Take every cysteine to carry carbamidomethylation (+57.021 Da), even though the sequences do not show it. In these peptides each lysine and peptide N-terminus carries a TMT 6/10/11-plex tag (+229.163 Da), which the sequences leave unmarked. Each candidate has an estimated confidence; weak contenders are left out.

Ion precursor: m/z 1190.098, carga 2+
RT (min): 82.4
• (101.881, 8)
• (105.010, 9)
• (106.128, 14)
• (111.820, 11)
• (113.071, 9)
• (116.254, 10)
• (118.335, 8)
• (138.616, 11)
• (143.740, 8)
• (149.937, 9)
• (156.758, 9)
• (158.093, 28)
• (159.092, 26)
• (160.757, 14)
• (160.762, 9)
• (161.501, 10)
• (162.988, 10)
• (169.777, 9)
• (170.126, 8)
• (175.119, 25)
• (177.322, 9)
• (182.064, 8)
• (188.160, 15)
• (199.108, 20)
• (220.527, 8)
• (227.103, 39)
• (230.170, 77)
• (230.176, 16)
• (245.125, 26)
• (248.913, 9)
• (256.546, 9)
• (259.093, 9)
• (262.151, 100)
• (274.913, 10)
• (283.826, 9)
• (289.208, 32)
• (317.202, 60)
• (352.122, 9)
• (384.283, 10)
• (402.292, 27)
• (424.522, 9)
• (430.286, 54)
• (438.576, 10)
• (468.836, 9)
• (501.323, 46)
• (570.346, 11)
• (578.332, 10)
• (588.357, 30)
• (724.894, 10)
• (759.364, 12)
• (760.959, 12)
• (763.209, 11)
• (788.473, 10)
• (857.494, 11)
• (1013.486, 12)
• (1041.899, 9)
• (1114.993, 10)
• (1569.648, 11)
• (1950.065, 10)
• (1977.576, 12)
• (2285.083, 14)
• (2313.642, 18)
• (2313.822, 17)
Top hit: SLASVTSEEWSTIPEVGDSR
Confidence: probable, 90%
Mods: only the fixed ones; Elemental formula: C99[13C]4H164N25[15N]O38; Monoisotopic mass: 2378.1804 Da; Explained intensity: 58%; Observed mass: 2378.181 Da; Residues whose order the peaks leave open: V5-T6, S7-I13, P14-D18
Fragment ions: 158.093 y1-NH3+; 159.092 imm W; 175.119 y1+; 199.108 int PE-CO; 227.103 int PE; 230.170 tag ion; 245.125 y2-NH3+; 259.093 int EE; 262.151 y2+; 289.208 a1+; 317.202 b1+; 402.292 a2+; 430.286 b2+; 501.323 b3+; 570.346 b4-H2O+; 588.357 b4+; 759.364 y7+; 788.473 b6+; 857.494 b7-H2O+

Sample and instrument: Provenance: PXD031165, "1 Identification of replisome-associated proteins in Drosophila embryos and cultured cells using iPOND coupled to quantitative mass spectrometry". The specimen is from Drosophila melanogaster. The sample: material: whole embryos; time: 3-5 h after egg laying (post-MZT); extract: iPOND streptavidin pull-down of EdU-labelled nascent chromatin; multiplexed conditions: EdU pulse and thymidine chase replicates. The protease used was trypsin. How were the ions fragmented? By HCD.